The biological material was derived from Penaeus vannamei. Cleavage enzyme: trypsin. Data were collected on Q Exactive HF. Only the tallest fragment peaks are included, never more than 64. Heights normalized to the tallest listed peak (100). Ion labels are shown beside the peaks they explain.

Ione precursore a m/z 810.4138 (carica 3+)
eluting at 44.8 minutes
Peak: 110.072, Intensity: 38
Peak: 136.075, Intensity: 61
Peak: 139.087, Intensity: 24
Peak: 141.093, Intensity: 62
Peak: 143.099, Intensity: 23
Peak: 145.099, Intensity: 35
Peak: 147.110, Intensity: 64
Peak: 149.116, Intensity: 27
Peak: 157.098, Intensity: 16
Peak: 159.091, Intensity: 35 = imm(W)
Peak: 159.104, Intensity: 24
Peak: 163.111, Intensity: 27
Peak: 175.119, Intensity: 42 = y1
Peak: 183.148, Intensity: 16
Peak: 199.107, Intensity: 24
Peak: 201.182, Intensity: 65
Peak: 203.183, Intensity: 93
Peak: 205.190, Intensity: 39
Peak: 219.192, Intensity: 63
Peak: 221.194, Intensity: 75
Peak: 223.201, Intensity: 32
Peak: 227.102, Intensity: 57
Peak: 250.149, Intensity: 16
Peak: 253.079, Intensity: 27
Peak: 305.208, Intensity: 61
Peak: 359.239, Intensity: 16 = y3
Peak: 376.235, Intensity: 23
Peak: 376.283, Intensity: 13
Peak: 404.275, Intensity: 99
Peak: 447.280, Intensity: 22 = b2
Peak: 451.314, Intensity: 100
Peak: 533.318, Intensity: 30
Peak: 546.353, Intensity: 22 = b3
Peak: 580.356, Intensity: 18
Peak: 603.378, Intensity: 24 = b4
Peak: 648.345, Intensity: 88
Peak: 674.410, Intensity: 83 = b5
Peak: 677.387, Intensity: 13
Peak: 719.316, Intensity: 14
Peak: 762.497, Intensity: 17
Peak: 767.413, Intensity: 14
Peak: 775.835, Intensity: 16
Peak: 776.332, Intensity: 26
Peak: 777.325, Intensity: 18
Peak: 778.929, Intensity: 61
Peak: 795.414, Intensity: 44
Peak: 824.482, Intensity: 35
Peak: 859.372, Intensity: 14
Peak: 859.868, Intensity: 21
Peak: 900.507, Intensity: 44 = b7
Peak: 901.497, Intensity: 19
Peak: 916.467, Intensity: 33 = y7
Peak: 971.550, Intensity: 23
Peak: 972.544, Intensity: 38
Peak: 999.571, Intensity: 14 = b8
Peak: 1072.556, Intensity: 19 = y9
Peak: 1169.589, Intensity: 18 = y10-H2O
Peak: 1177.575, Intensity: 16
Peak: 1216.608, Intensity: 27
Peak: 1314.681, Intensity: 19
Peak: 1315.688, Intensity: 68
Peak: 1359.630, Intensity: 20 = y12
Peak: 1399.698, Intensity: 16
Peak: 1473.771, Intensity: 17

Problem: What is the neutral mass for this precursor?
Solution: That works out to 2428.220 Da: (m/z − 1.00728) × 3.

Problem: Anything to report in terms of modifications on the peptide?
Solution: Yes. Mods: an iTRAQ 8-plex tag on the N-terminus.

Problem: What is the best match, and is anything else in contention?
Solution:
1) (itraq8)-AAVGAPEVAGDDGVNQWEALR 0.99